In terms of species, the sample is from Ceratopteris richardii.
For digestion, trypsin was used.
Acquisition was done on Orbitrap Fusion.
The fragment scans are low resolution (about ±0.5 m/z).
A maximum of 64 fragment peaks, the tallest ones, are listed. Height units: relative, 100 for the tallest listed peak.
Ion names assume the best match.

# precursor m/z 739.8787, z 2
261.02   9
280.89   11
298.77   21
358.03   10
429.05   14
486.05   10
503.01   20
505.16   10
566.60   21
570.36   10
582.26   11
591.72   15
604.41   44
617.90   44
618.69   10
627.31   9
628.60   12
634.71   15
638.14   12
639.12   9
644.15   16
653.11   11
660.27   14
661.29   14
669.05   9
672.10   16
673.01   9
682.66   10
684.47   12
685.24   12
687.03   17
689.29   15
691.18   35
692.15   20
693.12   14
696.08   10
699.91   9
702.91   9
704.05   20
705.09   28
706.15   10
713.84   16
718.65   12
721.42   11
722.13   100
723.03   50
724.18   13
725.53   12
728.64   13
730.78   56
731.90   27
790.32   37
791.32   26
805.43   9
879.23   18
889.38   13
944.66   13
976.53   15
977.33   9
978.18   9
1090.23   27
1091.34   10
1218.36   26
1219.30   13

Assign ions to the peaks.
505.16 = y4; 604.41 = y5; 691.18 = y6; 790.32 = y7; 889.38 = y8; 976.53 = y9; 1218.36 = y12; 261.02 = b2; 503.01 = b5; 689.29 = b7; 486.05 = b5-NH3; 730.78 = precursor-H2O²⁺; 692.15 = y6+i; 977.33 = y9+i; 1219.30 = y12+i

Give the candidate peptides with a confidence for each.
  IFGANSVVSVQDDK, 99%

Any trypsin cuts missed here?
The peptide contains none.

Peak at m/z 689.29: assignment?
For m/z 689.29, the assignment is b7: the first 7 residues (IFGANSV), charge 1+.